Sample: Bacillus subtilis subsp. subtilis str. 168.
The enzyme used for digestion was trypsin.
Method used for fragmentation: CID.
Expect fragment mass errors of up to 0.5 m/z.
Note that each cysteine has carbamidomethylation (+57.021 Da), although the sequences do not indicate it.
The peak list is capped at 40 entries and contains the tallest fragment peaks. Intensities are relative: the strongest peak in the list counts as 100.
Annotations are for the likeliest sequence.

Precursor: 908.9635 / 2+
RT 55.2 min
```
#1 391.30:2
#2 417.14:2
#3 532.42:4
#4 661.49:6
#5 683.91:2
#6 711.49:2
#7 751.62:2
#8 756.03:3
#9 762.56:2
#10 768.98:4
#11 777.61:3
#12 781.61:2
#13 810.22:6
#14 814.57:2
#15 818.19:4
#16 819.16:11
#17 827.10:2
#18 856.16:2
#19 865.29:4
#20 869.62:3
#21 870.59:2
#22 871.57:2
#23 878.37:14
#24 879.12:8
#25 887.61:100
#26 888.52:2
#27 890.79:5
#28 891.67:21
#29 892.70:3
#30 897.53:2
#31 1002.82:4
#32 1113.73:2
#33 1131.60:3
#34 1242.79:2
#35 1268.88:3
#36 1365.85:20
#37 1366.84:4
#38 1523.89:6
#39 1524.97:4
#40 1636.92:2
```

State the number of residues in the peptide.
Number of residues: 16.

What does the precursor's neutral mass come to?
In daltons, 1815.912, from (m/z − 1.00728) × 2.

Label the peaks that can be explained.
532.42 y5+; 661.49 y6+; 810.22 y15-H2O++; 819.16 y15++; 897.53 b8-NH3+; 1113.73 y10-H2O+; 1131.60 y10+; 1268.88 y11+; 1365.85 y12+; 1366.84 y12+ isotope; 1523.89 y14+; 1524.97 y14+ isotope; 1636.92 y15+

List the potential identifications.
{"(carb)-HIGTPHEVLEEGQTVK": "90%"}

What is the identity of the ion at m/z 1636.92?
The ion y15+ gives the peak at m/z 1636.92; it corresponds to the last 15 residues (IGTPHEVLEEGQTVK), charge 1+.

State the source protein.
Small ribosomal subunit protein bS1 homolog (ypfD, P38494), residues 309 to 324.